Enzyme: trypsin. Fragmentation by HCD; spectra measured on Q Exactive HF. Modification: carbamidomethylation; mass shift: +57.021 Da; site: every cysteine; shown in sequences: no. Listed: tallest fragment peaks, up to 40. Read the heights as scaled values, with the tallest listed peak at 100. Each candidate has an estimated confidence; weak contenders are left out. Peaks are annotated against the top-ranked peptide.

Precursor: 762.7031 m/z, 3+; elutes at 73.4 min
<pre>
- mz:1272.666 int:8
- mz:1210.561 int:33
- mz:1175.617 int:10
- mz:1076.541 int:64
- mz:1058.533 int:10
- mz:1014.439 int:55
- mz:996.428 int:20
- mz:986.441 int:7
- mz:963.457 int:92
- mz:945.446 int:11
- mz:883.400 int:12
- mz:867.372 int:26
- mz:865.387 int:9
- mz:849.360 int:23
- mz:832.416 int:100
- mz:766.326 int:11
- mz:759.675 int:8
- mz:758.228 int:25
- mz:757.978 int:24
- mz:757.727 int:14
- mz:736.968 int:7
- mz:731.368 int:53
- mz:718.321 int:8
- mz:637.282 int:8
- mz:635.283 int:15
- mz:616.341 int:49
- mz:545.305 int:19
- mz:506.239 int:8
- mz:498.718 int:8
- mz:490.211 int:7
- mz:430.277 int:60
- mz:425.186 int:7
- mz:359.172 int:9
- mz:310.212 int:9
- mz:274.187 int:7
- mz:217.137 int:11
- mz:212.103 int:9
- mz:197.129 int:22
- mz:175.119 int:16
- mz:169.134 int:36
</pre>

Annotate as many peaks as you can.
{"y1 +R": 175.119, "y2 +V": 274.187, "y4 +GV": 430.277, "y5 +D": 545.305, "y6 +A": 616.341, "y7 +D": 731.368, "y8 +T": 832.416, "y9 +M": 963.457, "y10 +I": 1076.541, "y11 +V": 1175.617, "y12 +P": 1272.666, "b4": 490.211, "b5 +F": 637.282, "b6 +E": 766.326, "b7 +T": 867.372, "b8 +F": 1014.439, "b10 +PV": 1210.561, "y9-H2O": 945.446, "y10-H2O": 1058.533, "b7-H2O": 849.360, "b8-H2O": 996.428, "a8": 986.441, "int PV-CO": 169.134, "int PV": 197.129, "int PN": 212.103, "int PVI": 310.212, "int PNF": 359.172, "int PNFF": 506.239, "int PNFFE": 635.283}

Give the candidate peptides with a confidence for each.
1) MPNFFETFPVIMTDADGVVR, probability 99%

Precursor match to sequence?
That is an error of +0.6 ppm, since the calculated m/z is 762.7026.